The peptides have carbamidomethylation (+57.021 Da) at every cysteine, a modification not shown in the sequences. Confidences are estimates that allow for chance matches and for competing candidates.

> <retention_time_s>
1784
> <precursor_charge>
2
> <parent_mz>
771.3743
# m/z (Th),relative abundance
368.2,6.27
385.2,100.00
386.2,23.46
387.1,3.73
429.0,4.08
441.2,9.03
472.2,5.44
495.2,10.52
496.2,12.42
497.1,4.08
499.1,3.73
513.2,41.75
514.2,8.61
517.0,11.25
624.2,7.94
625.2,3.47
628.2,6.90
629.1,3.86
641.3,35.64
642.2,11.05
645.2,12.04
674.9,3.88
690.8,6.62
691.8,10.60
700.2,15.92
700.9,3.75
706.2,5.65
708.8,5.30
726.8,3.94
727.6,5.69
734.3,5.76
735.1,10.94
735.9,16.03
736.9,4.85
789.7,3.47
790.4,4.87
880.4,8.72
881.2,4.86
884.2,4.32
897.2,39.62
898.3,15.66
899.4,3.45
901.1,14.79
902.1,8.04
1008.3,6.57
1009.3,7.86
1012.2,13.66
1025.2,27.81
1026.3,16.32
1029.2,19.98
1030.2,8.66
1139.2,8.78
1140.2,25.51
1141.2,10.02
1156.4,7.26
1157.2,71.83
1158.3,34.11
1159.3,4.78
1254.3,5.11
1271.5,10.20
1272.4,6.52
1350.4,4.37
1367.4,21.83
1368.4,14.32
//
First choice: AAQDMQQQQQPLR
Estimated confidence: high
Bond coverage: 10 of 12
Protein: Protein HflK (hflK, Q88DD5)
Residues whose order the peaks leave open: P11-L12
Peak labels: y5 at 641.3, y7 at 897.2, y8 at 1025.2, y9 at 1156.4, y10 at 1271.5, y11++ at 700.2, y12++ at 735.9, b5 at 517.0, b6 at 645.2, b8 at 901.1, b9 at 1029.2, b10 at 1157.2, b12 at 1367.4, y4-H2O at 495.2, y4-NH3 at 496.2, y5-NH3 at 624.2, y8-NH3 at 1008.3, b5-H2O at 499.1, b8-NH3 at 884.2, b9-NH3 at 1012.2, b10-NH3 at 1140.2, b12-NH3 at 1350.4, y3 or y6++ at 385.2, y4 or y8++ at 513.2, b10-H2O or y9-NH3 at 1139.2, y4-NH3 13C at 497.1, y5-NH3 13C at 625.2, y5 13C at 642.2, y7 13C at 898.3, b8 13C at 902.1, y8 13C at 1026.3, b9 13C at 1030.2, b10-NH3 13C at 1141.2, b10 13C at 1158.3, y10 13C at 1272.4, b12 13C at 1368.4

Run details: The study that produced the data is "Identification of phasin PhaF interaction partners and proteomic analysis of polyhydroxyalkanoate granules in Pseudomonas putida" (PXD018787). The sample derives from Pseudomonas putida KT2440. Sample details: strain: KT2440; material: PHA granules; medium: M63 nitrogen-limited minimal medium with 15 mM sodium octanoate; time: 24 hours; extract: glycerol gradient granule isolation. Enzymatic digestion was performed using trypsin. Tandem mass spectra were obtained on LTQ Orbitrap Velos by means of CID fragmentation. Expect fragment mass errors of up to 0.5 m/z.